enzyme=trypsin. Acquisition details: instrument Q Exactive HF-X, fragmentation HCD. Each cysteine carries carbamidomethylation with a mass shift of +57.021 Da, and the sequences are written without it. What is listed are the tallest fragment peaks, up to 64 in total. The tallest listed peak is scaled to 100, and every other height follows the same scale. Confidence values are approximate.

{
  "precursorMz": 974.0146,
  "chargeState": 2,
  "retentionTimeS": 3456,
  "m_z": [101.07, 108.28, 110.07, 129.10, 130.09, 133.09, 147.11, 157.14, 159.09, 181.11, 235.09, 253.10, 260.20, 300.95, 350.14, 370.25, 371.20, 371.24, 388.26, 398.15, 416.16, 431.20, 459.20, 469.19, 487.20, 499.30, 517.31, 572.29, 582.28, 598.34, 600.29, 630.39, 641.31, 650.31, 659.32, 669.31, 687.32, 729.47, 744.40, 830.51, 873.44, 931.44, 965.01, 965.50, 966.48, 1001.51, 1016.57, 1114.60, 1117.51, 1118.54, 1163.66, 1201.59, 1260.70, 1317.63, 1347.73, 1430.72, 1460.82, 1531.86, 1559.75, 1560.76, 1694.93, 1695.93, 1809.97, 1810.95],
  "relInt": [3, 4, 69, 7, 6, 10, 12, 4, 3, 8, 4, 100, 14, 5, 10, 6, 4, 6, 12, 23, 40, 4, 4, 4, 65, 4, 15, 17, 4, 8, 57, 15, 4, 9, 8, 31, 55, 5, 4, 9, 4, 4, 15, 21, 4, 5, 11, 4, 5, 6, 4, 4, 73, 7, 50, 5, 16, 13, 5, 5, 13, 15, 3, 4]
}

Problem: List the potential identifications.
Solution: HDYALSPFGETVLEQLK (prob. 0.99)

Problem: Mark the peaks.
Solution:
101.07: Imm-Q
110.07: Imm-H
129.10: y1-H2O
130.09: y1-NH3
147.11: y1
235.09: b2-H2O
253.10: b2
260.20: y2
350.14: int(DYA)
370.25: y3-H2O
371.20: int(LEQ)
388.26: y3
398.15: b3-H2O
416.16: b3
431.20: int(PFGE)
459.20: a4
469.19: b4-H2O
487.20: b4
499.30: y4-H2O
517.31: y4
572.29: a5
582.28: b5-H2O
600.29: b5
630.39: y5
650.31: b12-H2O^2
659.32: b12^2
669.31: b6-H2O
687.32: b6
729.47: y6
830.51: y7
931.44: b8
965.01: p-H2O^2
965.50: p-NH3^2
1016.57: y9
1117.51: b10
1163.66: y10
1260.70: y11
1317.63: b12
1347.73: y12
1430.72: b13
1460.82: y13
1531.86: y14
1559.75: b14
1560.76: b14 M+1
1694.93: y15
1695.93: y15 M+1

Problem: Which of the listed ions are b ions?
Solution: b2, b3, b4, b5, b6, b8, b10, b12, b13 and b14.

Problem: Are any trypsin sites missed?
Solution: Missed sites: 0.